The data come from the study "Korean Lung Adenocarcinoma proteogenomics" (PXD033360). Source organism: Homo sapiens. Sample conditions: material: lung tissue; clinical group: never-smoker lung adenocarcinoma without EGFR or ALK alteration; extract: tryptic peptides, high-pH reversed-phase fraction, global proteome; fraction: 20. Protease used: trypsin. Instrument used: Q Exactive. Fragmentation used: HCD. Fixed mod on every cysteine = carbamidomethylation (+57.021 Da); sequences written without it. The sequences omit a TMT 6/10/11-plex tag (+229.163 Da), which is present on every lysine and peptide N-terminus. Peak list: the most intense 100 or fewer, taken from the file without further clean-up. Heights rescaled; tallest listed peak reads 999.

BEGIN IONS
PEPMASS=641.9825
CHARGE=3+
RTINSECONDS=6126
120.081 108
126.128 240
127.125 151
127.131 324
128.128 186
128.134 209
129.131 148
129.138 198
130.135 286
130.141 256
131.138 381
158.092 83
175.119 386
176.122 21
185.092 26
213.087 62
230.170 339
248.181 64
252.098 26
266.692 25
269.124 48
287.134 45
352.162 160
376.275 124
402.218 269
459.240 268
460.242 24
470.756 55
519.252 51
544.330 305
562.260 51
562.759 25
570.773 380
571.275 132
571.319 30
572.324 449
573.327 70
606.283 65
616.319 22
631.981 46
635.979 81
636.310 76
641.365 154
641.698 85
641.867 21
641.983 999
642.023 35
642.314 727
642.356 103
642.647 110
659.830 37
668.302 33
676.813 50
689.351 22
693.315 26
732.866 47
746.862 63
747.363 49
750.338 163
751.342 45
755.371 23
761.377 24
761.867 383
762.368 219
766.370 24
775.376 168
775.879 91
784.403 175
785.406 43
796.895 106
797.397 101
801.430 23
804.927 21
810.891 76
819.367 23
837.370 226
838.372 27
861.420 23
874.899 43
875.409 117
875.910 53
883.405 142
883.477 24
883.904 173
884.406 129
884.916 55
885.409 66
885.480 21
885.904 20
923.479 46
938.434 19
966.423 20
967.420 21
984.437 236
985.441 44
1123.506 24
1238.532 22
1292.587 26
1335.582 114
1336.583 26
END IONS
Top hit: GDGIPDRFSGSSSGAER
Confidence: 0.99
Modifications: only the fixed ones; Elemental formula: C76[13C]4H127N24[15N]O30; Precursor error: -1.5 ppm; Bonds covered: 14 of 16; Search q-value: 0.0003; Precursor neutral mass: 1922.926 Da
Fragment matches: 641.98 [prec+++] | 642.31 [prec+++ iso1] | 572.32 [b4+] | 175.12 [y1+] | 761.87 [y15++] | 131.14 [tag reporter] | 570.77 [y11++] | 230.17 [cleaved tag] | 127.13 [tag reporter] | 544.33 [a4+] | 130.14 [tag reporter] | 402.22 [b2+] | 459.24 [b3+] | 130.14 [tag reporter] | 126.13 [tag reporter] | 984.44 [y10+] | 837.37 [y9+] | 762.37 [y15++ iso1] | 128.13 [tag reporter] | 129.14 [tag reporter] | 128.13 [tag reporter] | 784.40 [b6+] | 775.38 [b14++] | 750.34 [y8+] | 127.13 [tag reporter] | 129.13 [tag reporter] | 571.28 [y11++ iso1] | 875.41 [b16++] | 1335.58 [y13-NH3+] | 642.65 [prec+++ iso2] | 120.08 [Imm-F] | 775.88 [b14++ iso1] | 158.09 [y1-NH3+] | 635.98 [prec-H2O+++] | 636.31 [prec-H2O+++ iso1] | 810.89 [b15++] | 573.33 [b4+ iso1] | 606.28 [y6+] | 746.86 [b13++] | 213.09 [internal PD] | 470.76 [b7++] | 875.91 [b16++ iso1] | 519.25 [y5+] | 562.26 [y11-NH3++] | 676.81 [y13++] | 747.36 [b13++ iso1] | 923.48 [b7-NH3+] | 287.13 [y2-NH3+] | 751.34 [y8+ iso1] | 985.44 [y10+ iso1] | 785.41 [b6+ iso1] | 659.83 [b11++] | 668.30 [y13-NH3++] | 838.37 [y9+ iso1] | 185.09 [internal PD-CO] | 693.32 [y7+] | 1336.58 [y13-NH3+ iso1] | 562.76 [y11-NH3++ iso1] | 460.24 [b3+ iso1] | 1123.51 [y11-NH3+] | 766.37 [b14-H2O++] | 616.32 [b10++] | 1238.53 [y12-NH3+] | 967.42 [y10-NH3+] | 176.12 [y1+ iso1] | 966.42 [y10-H2O+]